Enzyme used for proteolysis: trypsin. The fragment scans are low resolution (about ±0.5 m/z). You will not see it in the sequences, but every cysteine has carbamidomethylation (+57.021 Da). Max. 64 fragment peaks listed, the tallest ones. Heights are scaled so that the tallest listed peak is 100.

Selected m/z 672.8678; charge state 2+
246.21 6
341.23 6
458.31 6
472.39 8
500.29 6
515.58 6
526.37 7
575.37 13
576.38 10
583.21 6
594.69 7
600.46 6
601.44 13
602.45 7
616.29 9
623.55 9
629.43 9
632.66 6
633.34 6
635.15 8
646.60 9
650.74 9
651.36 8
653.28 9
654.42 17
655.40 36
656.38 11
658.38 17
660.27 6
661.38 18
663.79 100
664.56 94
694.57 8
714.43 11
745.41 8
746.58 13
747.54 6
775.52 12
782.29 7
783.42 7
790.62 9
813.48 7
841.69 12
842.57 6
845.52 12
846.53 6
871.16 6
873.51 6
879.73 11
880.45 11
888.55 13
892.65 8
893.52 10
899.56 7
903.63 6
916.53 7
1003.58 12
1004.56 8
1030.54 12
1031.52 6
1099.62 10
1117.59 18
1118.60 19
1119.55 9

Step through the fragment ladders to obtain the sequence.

The precursor's neutral mass is 1343.721 Da, given m/z 672.8678 and charge 2+.

The y ladder begins at 19.018 (water plus a proton) and is read from the C-terminus:
y2 246.21: +227.19 = a gap that could be A + R, or K/Q + V, or L/I + N
y4 472.39: +226.18 = a gap that could be E + P, or L/I + L/I
y5 601.44: +129.05 = E
y6 714.43: +112.99 = L/I
y7 845.52: +131.09 = M
y8 916.53: +71.01 = A
y9 1030.54: +114.01 = N
y10 1117.59: +87.05 = S
The last y ion falls 227.14 short of MH+, which corresponds to a gap that could be A + R, or K/Q + V, or L/I + N

With a proton (1.007) as the starting point, the b ladder from the N-terminus reads:
b? 500.29: +499.28 = an unassigned stretch
b? 873.51: +373.22 = an unassigned stretch
b? 1099.62: +226.11 = a gap that could be E + P, or L/I + L/I
Remainder from the last b ion to MH+ minus water: 227.10 = a gap that could be A + R, or K/Q + V, or L/I + N

Reading, N- to C-terminus: [gap 227.14]SNAMLE[gap 226.11][gap 227.19] (unresolved stretches are given as masses). L is written for L/I.

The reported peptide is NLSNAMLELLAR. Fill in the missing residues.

NL accounts for the 227.14 gap (calc. 227.127).
LL accounts for the 226.11 gap (calc. 226.168).
AR accounts for the 227.19 gap (calc. 227.138).
The whole peptide comes to 1343.723 Da, against 1343.721 measured.

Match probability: 0.99
Identified fragments: 663.79 prec-H2O++; 1117.59 y10; 601.44 y5; 1030.54 y9; 845.52 y7; 714.43 y6; 1099.62 b10; 472.39 y4; 602.45 y5 isotope; 899.56 y8-NH3; 916.53 y8; 246.21 y2; 341.23 y3-H2O; 500.29 b5; 846.53 y7 isotope; 1031.52 y9 isotope; 873.51 b8